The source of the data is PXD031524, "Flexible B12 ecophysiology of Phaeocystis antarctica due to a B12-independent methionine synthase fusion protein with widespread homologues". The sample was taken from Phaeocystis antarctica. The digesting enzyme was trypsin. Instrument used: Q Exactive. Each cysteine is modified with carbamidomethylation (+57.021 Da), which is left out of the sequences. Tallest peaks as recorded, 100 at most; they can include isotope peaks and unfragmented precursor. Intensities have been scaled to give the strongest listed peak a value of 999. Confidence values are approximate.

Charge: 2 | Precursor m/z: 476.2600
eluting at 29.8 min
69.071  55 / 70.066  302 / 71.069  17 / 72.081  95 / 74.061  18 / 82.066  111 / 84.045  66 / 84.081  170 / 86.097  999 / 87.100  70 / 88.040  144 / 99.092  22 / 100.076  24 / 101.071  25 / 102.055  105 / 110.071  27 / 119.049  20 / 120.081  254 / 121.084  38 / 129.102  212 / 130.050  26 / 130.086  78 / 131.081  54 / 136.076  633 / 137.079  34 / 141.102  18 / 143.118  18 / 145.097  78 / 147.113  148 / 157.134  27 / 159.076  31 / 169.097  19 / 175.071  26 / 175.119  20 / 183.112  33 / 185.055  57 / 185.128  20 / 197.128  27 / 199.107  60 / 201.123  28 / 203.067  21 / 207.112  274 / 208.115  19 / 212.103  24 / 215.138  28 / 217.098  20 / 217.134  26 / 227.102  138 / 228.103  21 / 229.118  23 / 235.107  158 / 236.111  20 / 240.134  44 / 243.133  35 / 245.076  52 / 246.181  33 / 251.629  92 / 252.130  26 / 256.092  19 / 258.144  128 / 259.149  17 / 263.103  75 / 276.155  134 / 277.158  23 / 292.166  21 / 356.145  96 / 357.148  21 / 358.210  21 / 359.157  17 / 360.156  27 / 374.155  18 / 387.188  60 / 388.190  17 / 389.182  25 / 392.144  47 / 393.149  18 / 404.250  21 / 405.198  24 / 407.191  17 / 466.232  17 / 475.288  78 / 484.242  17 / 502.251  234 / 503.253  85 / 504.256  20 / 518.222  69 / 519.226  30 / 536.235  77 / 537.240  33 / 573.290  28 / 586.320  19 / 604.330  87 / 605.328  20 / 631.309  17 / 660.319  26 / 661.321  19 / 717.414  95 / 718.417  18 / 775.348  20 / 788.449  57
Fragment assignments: 72.08 is imm(V), 74.06 is imm(T), 84.05 is imm(E-H2O), 84.08 is imm(K-NH3), 86.10 is imm(L/I), 87.10 is imm(L/I) isotope, 102.06 is imm(E), 129.10 is y1-H2O, 130.09 is y1-NH3, 131.08 is internal-GT-CO, 136.08 is imm(Y), 137.08 is imm(Y) isotope, 147.11 is y1, 157.13 is internal-AI-CO, 159.08 is internal-GT, 183.11 is internal-TV-H2O, 185.13 is internal-AI, 201.12 is internal-TV, 207.11 is a2, 208.12 is a2 isotope, 215.14 is internal-IE-CO, 217.10 is b2-H2O, 235.11 is b2, 236.11 is b2 isotope, 240.13 is internal-GTV-H2O, 243.13 is internal-IE, 246.18 is y2, 258.14 is internal-GTV, 259.15 is internal-GTV isotope, 359.16 is internal-EAGT, 404.25 is y4, 586.32 is y6-H2O, 604.33 is y6, 605.33 is y6 isotope, 717.41 is y7, 718.42 is y7 isotope, 788.45 is y8
Putative peptide: YAIEAGTVK
Est. probability: 0.99
PTMs: none
Calculated monoisotopic mass: 950.5073 Da
Matched intensity: 55%
Protein: fructose-bisphosphate aldolase (PANT1444_LOCUS12377, A0A7S0HSB2)
Protein positions: 312-320
Organism: Phaeocystis antarctica
Order not fixed by the main ion series: E4-A5, G6-T7